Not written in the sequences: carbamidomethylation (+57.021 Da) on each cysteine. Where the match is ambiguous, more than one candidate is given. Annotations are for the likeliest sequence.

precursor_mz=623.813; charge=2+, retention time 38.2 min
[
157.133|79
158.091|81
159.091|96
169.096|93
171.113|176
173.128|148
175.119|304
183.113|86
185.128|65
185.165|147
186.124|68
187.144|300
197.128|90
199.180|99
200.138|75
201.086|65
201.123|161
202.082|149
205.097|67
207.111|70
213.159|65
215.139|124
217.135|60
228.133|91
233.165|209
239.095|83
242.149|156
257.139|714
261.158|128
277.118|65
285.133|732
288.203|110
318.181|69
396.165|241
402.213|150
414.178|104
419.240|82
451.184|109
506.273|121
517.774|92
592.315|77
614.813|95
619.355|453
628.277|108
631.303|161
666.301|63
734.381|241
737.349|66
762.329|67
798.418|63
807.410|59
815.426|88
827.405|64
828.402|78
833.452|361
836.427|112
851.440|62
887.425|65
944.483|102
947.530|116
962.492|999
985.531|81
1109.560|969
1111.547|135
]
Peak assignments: 175.12 -> y1 +R, 419.24 -> y3 +PF, 506.27 -> y4 +S, 619.36 -> y5 +L, 734.38 -> y6 +D, 833.45 -> y7 +V, 962.49 -> y8 +E, 1109.56 -> y9 +F, 285.13 -> b2 +HF, 414.18 -> b3 +E, 628.28 -> b5 +VD, 158.09 -> y1-NH3, 402.21 -> y3-NH3, 944.48 -> y8-H2O, 396.17 -> b3-H2O, 257.14 -> a2, 614.81 -> parent-H2O++, 173.13 -> LS-CO internal, 183.11 -> LS-H2O internal, 201.12 -> LS internal, 277.12 -> FE internal
Plausible peptides:
- HFEVDLSPFR, 99%
Formula: C58H83N15O16; Monoisotopic mass: 1245.6142 Da; Matched intensity: 60%; Bonds covered: 8 of 9; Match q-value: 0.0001; Order taken from the database: P8-F9

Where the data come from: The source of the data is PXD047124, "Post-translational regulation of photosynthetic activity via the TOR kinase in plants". Material from Nicotiana benthamiana was analysed. Proteolytic enzyme: trypsin. Instrument: Q Exactive (fragmentation by HCD).